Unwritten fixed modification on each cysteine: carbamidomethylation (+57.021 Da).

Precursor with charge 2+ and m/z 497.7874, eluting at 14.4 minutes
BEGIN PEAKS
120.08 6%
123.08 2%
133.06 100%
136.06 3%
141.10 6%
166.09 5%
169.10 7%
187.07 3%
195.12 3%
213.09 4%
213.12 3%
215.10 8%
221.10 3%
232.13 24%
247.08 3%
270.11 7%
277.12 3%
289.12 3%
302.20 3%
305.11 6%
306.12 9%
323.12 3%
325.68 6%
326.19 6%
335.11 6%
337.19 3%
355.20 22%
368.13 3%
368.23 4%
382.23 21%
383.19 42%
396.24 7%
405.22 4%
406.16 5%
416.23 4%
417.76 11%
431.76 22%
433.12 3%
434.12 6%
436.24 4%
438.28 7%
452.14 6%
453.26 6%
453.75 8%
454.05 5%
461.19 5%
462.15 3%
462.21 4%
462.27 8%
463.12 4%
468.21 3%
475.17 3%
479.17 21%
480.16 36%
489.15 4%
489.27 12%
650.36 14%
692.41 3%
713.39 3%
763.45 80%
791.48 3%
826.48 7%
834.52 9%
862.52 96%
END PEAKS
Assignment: APIRPDIVN (firm, 99%)
Mods: none | Molecular formula: C44H75N13O13 | Monoisotopic mass: 993.5607 Da | Precursor error: -0.5 ppm | Bond coverage: 7 of 8 | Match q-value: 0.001 | Organism: Homo sapiens | Order not fixed by the main ion series: P5-D6
Assigned peaks:
mz,ion
133.06,y1
141.10,a2
169.10,b2
213.09,PD internal
215.10,y2-NH3
232.13,y2
325.68,b6^2
382.23,b7^2
431.76,b8^2
438.28,b4
453.75,y8-NH3^2
462.27,y8^2
489.27,p-NH3^2
650.36,b6
692.41,PIRPDI internal
713.39,y6
763.45,b7
826.48,y7
834.52,a8
862.52,b8

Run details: Source organism: Homo sapiens. Recorded for this sample: strain: A375; material: melanoma cells; genotype: wild type; extract: MHC class I immunopeptides (mild acid elution); method: Orbitrap Astral, data dependent acquisition. The workflow contained no protease digestion step. Which fragmentation method? HCD.